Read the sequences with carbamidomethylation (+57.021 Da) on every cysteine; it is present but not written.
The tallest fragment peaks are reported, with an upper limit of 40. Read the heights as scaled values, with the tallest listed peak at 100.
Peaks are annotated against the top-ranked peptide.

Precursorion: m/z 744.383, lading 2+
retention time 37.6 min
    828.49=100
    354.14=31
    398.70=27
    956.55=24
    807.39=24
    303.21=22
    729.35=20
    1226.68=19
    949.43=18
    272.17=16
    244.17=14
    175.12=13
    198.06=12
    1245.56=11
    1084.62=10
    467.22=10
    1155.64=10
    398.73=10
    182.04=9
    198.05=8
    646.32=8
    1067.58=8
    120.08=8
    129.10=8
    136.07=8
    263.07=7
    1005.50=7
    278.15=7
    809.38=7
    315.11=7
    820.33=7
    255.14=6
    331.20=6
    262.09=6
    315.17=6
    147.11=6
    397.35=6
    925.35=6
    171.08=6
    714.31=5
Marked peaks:
175.12 y1 +R
828.49 y8
956.55 y9 +Q
1084.62 y10 +Q
1155.64 y11 +A
1226.68 y12 +A
262.09 b2 +CT
1067.58 y10-17
315.11 b3-18
ID: CTAAQQPVSGVLTR, high, 90%
Calculated monoisotopic mass: 1486.7562 Da
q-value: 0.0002
Precursor neutral mass: 1486.751 Da
Residues the ladder does not order: C1-T2, P7-T13

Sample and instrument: The sample under study is from Schistosoma mansoni. Sample details: material: esophageal fragment of adult worm; time: adult, 45 days after mouse infection. Proteolytic enzyme: trypsin. Analysis was carried out on Q Exactive HF.